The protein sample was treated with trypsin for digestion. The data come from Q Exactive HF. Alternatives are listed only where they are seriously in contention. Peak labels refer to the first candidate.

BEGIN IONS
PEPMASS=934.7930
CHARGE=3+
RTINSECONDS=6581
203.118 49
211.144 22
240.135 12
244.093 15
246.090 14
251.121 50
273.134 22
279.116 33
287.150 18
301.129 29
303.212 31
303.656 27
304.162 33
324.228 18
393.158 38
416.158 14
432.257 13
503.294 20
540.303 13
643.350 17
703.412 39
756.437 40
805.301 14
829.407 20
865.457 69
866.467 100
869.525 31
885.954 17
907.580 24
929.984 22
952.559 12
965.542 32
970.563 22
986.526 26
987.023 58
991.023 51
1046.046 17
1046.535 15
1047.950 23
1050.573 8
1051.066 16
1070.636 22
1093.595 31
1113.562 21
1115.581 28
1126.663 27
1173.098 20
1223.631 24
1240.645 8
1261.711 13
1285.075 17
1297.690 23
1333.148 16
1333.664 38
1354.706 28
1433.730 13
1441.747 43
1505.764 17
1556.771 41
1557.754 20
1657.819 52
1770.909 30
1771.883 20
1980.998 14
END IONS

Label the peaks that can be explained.
internal-PI (211.14), internal-DQ (244.09), internal-MN (246.09), a2 (251.12), internal-NW-28 (273.13), b2 (279.12), internal-NW (301.13), y2 (303.21), internal-PIL (324.23), b3 (393.16), internal-NWD (416.16), y3 (432.26), y4 (503.29), internal-PILTD (540.30), y6 (703.41), b6-17 (805.30), y15^2 (829.41), y7 (866.47), y16^2 (885.95), y8 (965.54), y18^2 (991.02), y19-18^2 (1046.05), y19-17^2 (1046.54), y9 (1093.60), y10-17 (1223.63), y11 (1297.69), y12 (1354.71), y13 (1441.75), y14 (1556.77), y15 (1657.82), y16 (1770.91)

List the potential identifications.
FMNWDQPILTDSGGFQVYSLAEKR
Chance of being right: 0.99
Other candidates: none close

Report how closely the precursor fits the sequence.
We calculate m/z 934.7900, so the error is +3.2 ppm.

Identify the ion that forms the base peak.
That peak, m/z 866.467, is y7: the last 7 residues (YSLAEKR), charge 1+.